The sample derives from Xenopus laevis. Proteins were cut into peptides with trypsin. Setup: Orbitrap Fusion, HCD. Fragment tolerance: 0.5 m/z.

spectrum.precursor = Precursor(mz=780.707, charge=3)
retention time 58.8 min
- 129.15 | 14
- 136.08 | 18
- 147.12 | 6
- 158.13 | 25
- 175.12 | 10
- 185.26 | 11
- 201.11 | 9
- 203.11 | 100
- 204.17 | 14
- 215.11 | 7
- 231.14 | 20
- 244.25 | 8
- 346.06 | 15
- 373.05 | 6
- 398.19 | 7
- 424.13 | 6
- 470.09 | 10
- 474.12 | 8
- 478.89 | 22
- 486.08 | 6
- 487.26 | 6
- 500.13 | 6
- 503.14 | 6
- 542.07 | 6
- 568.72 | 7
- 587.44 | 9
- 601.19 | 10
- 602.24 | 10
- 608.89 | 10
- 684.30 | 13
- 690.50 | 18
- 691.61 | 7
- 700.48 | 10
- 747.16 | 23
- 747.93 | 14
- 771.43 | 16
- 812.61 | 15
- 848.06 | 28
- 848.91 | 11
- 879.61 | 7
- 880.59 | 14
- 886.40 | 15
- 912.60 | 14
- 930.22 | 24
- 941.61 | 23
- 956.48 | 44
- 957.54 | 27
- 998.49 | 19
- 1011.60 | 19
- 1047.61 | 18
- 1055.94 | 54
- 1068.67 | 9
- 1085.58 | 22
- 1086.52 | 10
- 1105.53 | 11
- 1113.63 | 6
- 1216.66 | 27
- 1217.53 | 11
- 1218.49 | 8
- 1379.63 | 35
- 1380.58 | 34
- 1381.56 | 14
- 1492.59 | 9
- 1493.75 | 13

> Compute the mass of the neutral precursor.
2339.099 Da, where the mass equals 3 times (m/z − 1.00728).

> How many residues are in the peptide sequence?
A total of 20 residues.

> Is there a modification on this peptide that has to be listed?
Negative.

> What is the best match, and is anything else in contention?
MVDNGEAMIYMEPEKQVISR (99%)

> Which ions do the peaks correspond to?
175.12  y1
474.12  y4
602.24  y5
956.48  y8
478.89  y8(2+)
1085.58  y9
1216.66  y10
1379.63  y11
690.50  y11(2+)
1492.59  y12
747.16  y12(2+)
812.61  y13(2+)
542.07  y13(3+)
848.06  y14(2+)
912.60  y15(2+)
1055.94  y18(2+)
1105.53  y19(2+)
231.14  b2
346.06  b3
158.13  y1-17
500.13  b5-17
203.11  a2
608.89  y10(2+) or y15(3+)
136.08  immonium Y
957.54  y8 isotope
1086.52  y9 isotope
1217.53  y10 isotope
1380.58  y11 isotope

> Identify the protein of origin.
Leucine--tRNA ligase, cytoplasmic (lars1.L, Q6AX83), residues 500 to 519.

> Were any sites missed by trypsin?
The chain stayed uncut after K15, which makes 1.

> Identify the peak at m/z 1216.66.
The ion y10 accounts for m/z 1216.66: the last 10 residues (MEPEKQVISR), charge 1+.